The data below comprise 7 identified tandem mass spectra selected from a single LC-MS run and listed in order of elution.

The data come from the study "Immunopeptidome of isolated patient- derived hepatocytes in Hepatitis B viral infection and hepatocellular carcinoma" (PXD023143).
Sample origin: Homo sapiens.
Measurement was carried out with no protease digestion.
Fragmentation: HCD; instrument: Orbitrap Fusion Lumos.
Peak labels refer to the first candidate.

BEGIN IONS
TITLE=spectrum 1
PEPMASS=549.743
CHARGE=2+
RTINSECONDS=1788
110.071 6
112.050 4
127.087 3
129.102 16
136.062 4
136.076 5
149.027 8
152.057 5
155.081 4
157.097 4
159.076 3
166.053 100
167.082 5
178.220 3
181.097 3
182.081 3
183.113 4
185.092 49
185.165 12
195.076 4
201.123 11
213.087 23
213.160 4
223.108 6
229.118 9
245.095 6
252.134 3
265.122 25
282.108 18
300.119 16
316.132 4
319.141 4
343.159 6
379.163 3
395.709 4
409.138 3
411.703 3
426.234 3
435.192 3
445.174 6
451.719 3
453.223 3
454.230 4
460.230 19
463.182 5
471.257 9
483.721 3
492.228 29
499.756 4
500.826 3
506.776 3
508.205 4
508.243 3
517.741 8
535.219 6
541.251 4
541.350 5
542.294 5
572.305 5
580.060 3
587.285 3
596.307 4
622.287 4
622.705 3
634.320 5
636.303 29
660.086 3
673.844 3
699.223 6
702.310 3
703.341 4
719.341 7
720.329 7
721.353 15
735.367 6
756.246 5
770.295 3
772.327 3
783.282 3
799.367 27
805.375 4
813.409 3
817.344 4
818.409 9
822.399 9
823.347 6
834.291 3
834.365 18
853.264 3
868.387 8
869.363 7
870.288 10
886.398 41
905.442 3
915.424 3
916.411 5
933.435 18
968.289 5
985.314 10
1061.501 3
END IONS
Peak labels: 166.05 [y1], 185.09 [a2], 886.40 [y7], 636.30 [y5], 492.23 [y8++], 799.37 [y6], 265.12 [y2], 213.09 [b2], 460.23 [y8-CH4SO++], 933.44 [b8], 834.37 [b7], 282.11 [b3-H2O], 300.12 [b3], 201.12 [y2-CH4SO], 471.26 [int(KENV)], 822.40 [y7-CH4SO], 868.39 [y7-H2O], 517.74 [p-CH4SO++], 869.36 [y7-NH3], 445.17 [b4-H2O], 735.37 [y6-CH4SO], 343.16 [int(ENV)], 136.08 [Y immonium], 572.31 [y5-CH4SO], 463.18 [b4], 916.41 [b8-NH3], 817.34 [b7-NH3], 195.08 [b2-H2O], 508.21 [y4], 702.31 [b6-H2O], 915.42 [b8-H2O], 379.16 [y3], 435.19 [y7-NH3++], 905.44 [a8], 508.24 [int(SYKE)]
Rank 1: DPSYKENVM[Oxidation]
Certainty: 99%

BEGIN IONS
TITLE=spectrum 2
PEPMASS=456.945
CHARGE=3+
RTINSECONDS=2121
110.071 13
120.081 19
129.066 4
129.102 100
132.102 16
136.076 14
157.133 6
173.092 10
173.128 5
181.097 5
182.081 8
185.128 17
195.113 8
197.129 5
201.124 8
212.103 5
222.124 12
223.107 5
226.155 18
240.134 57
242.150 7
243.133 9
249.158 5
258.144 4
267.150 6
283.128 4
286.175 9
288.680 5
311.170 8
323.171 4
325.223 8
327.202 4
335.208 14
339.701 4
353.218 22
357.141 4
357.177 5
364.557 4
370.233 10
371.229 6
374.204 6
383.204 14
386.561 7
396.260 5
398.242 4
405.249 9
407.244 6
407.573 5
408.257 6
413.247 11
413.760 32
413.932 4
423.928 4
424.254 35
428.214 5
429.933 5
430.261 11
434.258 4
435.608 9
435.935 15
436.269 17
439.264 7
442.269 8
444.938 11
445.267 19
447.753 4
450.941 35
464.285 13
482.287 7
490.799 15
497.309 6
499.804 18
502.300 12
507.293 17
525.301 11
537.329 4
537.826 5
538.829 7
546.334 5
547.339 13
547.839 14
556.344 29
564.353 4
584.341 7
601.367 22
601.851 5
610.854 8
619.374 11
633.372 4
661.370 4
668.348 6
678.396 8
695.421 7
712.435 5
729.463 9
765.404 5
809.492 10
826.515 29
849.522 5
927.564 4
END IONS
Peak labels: 240.13 [b2-H2O], 450.94 [p-H2O+++], 424.25 [b4-H2O], 413.76 [y7++], 556.34 [y10++], 826.52 [y7], 601.37 [y5], 353.22 [b3-H2O], 499.80 [y9++], 226.16 [int(PK)], 185.13 [int(IA)], 132.10 [y1], 490.80 [y9-H2O++], 547.84 [y10-H2O++ isotope], 547.34 [y10-H2O++], 464.29 [y8++], 502.30 [y4], 525.30 [b5-H2O], 809.49 [y7-NH3], 173.09 [int(AT)], 243.13 [y2-NH3], 729.46 [y6], 405.25 [y7-NH3++], 286.18 [int(IAT)], 442.27 [b4], 610.85 [b11-NH3++], 325.22 [int(PKV)], 242.15 [y2-H2O], 695.42 [int(PKVKNQ)], 584.34 [y5-NH3], 157.13 [int(IA-CO)], 374.20 [y3], 371.23 [b3], 712.44 [y6-NH3], 849.52 [b8-H2O], 357.18 [y3-NH3], 546.33 [b10-H2O++], 398.24 [int(ATPK)], 258.14 [b2], 327.20 [int(TPK)], 413.93 [y11+++], 927.56 [y8]
Rank 1: EKIATPKVKNQL
Certainty: 99%

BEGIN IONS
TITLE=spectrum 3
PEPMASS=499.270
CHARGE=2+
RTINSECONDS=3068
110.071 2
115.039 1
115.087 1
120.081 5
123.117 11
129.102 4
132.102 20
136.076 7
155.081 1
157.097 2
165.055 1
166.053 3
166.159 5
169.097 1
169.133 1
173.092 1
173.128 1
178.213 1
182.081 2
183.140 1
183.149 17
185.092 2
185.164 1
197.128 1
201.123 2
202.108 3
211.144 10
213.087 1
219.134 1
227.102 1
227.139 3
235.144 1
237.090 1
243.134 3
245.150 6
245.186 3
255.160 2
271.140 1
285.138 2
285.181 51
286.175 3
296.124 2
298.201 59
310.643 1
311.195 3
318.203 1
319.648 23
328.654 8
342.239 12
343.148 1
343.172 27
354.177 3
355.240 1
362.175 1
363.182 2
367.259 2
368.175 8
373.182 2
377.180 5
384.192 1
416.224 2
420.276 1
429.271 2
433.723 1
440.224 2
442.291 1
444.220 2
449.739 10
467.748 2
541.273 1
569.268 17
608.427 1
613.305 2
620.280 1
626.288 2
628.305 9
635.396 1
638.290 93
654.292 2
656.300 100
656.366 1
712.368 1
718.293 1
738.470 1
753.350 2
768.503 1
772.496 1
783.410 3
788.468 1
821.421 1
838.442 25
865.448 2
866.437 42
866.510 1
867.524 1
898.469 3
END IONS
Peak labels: 656.30 [b6], 638.29 [b6-H2O], 866.44 [b8], 343.17 [b3], 838.44 [a8], 319.65 [b6-H2O++], 132.10 [y1], 569.27 [b5], 183.15 [int(PI-CO)], 342.24 [y3], 211.14 [int(PI)], 628.31 [a6], 368.18 [b7-H2O++], 328.65 [b6++], 377.18 [b7++], 245.19 [y2], 440.22 [b4], 429.27 [y4], 185.09 [int(SP)], 157.10 [int(SP-CO)], 753.35 [b7], 285.14 [b5++], 541.27 [a5], 433.72 [b8++], 213.09 [int(DP)], 227.10 [int(PE)]
Rank 1: RADPESPIL
Certainty: 99%

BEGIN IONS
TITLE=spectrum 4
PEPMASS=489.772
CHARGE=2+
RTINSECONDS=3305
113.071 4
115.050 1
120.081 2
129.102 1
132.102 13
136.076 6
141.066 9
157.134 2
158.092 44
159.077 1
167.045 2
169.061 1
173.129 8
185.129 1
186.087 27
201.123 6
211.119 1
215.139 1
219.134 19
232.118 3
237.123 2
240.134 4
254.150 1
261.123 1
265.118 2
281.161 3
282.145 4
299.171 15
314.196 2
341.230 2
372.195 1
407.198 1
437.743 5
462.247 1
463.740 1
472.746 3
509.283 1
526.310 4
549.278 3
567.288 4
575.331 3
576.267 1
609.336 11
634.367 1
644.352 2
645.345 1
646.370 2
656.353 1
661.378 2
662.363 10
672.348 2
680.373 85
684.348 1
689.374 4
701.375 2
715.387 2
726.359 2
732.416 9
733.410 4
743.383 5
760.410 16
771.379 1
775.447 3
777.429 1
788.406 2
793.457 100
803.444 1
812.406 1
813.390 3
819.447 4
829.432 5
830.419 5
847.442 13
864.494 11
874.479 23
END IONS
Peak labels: 793.46 [y7], 680.37 [y6], 158.09 [a2], 186.09 [b2], 219.13 [y2], 760.41 [b7], 299.17 [b3], 847.44 [b8], 132.10 [y1], 609.34 [y5], 864.49 [y8], 662.36 [y6-H2O], 732.42 [a7], 141.07 [int(AS-H2O)], 136.08 [Y immonium], 201.12 [y2-H2O], 830.42 [b8-NH3], 743.38 [b7-NH3], 829.43 [b8-H2O], 819.45 [a8], 282.15 [b3-NH3], 526.31 [b5], 689.37 [b6], 281.16 [b3-H2O], 775.45 [y7-H2O], 157.13 [int(AL-CO)], 661.38 [a6], 672.35 [b6-NH3], 341.23 [int(LAR)], 372.20 [b7-NH3++], 462.25 [int(ARYA)], 509.28 [b5-NH3], 169.06 [b2-NH3], 185.13 [int(AL)], 159.08 [int(AS)]
Rank 1: NALARYASI
Certainty: 99%

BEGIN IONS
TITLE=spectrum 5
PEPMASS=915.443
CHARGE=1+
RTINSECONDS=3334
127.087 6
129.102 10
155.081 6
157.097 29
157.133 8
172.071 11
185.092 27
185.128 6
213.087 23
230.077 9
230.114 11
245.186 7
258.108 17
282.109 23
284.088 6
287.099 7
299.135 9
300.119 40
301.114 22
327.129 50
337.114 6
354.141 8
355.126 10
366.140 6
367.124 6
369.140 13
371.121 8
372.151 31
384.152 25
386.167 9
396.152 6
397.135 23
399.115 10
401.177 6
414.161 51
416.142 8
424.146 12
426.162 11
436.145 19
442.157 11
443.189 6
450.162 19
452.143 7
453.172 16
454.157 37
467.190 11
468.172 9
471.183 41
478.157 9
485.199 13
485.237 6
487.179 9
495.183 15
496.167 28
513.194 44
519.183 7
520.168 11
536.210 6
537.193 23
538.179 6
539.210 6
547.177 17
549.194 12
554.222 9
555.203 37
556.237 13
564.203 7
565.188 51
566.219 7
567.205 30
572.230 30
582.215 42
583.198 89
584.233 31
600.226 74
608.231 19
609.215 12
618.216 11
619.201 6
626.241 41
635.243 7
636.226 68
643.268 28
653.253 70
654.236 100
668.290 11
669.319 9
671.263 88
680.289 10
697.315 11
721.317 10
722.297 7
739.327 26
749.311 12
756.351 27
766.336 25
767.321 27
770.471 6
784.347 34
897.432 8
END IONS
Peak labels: 654.24 [b7-NH3], 583.20 [b6-NH3], 671.26 [b7], 600.23 [b6], 653.25 [b7-H2O], 414.16 [b4], 327.13 [int(PDN)], 513.19 [int(PDNGE)], 582.22 [b6-H2O], 471.18 [b5], 300.12 [b3], 454.16 [b5-NH3], 784.35 [b8], 584.23 [int(PDNGEA)], 372.15 [int(NGEA)], 572.23 [a6], 157.10 [a2], 643.27 [a7], 767.32 [b8-NH3], 756.35 [a8], 185.09 [b2], 384.15 [int(PDNG)], 766.34 [b8-H2O], 213.09 [int(PD)], 397.14 [b4-NH3], 301.11 [int(NGE)], 258.11 [int(GEA)], 453.17 [b5-H2O], 172.07 [int(NG)], 386.17 [a4], 230.08 [int(DN)], 416.14 [int(DNGE)], 157.13 [int(AI-CO)], 897.43 [p-H2O], 287.10 [int(DNG)], 245.19 [y2], 185.13 [int(AI)], 443.19 [a5], 396.15 [b4-H2O]
Rank 1: SPDNGEAIL
Certainty: 99%

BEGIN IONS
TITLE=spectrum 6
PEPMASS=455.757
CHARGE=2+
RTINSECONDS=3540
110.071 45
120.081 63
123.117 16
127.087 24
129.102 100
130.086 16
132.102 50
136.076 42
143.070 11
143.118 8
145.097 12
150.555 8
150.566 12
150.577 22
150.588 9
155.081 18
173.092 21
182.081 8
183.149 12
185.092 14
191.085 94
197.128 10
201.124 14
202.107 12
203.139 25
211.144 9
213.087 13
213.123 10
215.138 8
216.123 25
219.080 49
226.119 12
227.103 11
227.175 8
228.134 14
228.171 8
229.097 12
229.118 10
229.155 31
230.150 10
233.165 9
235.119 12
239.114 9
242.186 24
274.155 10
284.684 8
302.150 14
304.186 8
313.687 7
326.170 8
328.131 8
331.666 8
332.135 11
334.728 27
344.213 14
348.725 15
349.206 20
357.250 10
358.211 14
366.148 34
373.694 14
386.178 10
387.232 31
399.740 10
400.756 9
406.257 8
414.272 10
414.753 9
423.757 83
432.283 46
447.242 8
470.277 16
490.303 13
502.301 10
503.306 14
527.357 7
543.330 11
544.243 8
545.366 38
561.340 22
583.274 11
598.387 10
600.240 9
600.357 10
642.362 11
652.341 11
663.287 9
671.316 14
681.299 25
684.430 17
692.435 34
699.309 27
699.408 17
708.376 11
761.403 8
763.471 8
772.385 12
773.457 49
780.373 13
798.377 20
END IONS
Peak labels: 191.09 [a2], 423.76 [p-CH4SO++], 120.08 [F immonium], 132.10 [y1], 219.08 [b2], 432.28 [y4], 545.37 [y5], 692.44 [y6], 366.15 [b3], 203.14 [y2], 155.08 [b2-CH4SO], 302.15 [b3-CH4SO], 490.30 [int(FLKT)], 543.33 [b5-CH4SO], 708.38 [b6], 414.27 [y4-H2O], 447.24 [p-NH3++], 761.40 [b7-H2O], 304.19 [y3], 763.47 [y7], 527.36 [y5-H2O]
Rank 1: M[Oxidation]AFLKTAL
Certainty: 99%

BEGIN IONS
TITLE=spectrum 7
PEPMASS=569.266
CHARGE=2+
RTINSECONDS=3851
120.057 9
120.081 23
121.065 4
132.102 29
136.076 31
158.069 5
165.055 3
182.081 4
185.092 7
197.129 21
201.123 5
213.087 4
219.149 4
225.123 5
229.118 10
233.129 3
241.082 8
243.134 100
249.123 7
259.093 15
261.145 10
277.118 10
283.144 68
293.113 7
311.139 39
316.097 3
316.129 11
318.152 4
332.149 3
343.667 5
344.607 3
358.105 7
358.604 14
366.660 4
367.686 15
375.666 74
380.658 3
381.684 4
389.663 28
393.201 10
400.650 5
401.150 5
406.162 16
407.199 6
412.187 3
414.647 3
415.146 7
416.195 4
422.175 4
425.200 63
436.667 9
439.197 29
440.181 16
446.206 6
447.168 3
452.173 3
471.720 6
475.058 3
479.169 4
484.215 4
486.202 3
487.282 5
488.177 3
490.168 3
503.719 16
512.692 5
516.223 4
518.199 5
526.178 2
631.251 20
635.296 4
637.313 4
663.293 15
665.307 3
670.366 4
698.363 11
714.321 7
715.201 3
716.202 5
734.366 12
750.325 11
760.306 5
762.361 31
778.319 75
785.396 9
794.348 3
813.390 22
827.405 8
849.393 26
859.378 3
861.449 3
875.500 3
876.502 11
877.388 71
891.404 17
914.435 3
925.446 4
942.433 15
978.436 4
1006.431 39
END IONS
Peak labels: 243.13 [y2-H2O], 778.32 [b6], 877.39 [b7], 1006.43 [b8], 762.36 [int(PDRM[Oxidation]FV)], 439.20 [b7++], 132.10 [y1], 389.66 [b6++], 849.39 [a7], 120.08 [F immonium], 813.39 [b7-CH4SO], 631.25 [b5], 503.72 [b8++], 663.29 [int(PDRM[Oxidation]F)], 942.43 [b8-CH4SO], 750.33 [a6], 316.13 [b5++], 261.15 [y2], 185.09 [a2], 714.32 [b6-CH4SO], 760.31 [b6-H2O], 484.22 [b4], 516.22 [int(PDRM[Oxidation])], 925.45 [y7], 213.09 [b2], 978.44 [a8], 859.38 [b7-H2O], 380.66 [b6-H2O++], 861.45 [y7-CH4SO]
Rank 1: DPDRM[Oxidation]FVEL
Certainty: 99%